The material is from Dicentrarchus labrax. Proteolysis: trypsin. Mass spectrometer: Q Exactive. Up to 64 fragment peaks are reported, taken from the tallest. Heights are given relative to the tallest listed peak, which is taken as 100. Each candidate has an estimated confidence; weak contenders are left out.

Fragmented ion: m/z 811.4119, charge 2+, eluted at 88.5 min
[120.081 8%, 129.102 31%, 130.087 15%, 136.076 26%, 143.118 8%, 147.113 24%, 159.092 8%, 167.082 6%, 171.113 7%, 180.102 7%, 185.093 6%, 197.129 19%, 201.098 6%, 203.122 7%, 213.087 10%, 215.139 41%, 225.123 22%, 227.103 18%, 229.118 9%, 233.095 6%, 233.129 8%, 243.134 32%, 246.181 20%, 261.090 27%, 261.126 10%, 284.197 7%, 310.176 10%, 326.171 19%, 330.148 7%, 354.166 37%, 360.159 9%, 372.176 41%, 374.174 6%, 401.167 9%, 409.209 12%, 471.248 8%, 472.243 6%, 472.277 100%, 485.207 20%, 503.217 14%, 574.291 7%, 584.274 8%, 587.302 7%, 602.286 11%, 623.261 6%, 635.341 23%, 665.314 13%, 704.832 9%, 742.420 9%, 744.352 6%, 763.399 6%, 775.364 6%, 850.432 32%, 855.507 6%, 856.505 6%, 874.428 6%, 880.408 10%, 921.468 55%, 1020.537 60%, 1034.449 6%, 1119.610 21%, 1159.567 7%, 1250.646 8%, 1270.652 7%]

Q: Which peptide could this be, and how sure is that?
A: ELEMVVASQYPEVK, confident, 99%

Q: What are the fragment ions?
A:
472.277 → y4
1020.537 → y9
921.468 → y8
215.139 → a2
372.176 → b3
354.166 → b3-H2O
850.432 → y7
243.134 → b2
129.102 → y1-H2O
261.090 → EM internal
136.076 → immonium Y
147.113 → y1
635.341 → y5
225.123 → b2-H2O
1119.610 → y10
246.181 → y2
485.207 → b4-H2O
326.171 → PEV internal
227.103 → PE internal
130.087 → y1-NH3
503.217 → b4
602.286 → b5
261.126 → YP internal
229.118 → EV internal
360.159 → EMV internal
584.274 → b5-H2O
1250.646 → y11
143.118 → VA-CO internal
233.129 → YP-CO internal
574.291 → a5
171.113 → VA internal
374.174 → LEM internal
763.399 → y6
233.095 → EM-CO internal

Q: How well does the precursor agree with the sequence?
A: The m/z should be 811.4107 in theory, so the error is +1.4 ppm.

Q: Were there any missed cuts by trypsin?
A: Zero missed sites.

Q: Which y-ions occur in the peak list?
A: y1, y2, y4, y5, y6, y7, y8, y9, y10 and y11.

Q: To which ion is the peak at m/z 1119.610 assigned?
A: m/z 1119.610, ion y10, the last 10 residues (VVASQYPEVK), charge 1+.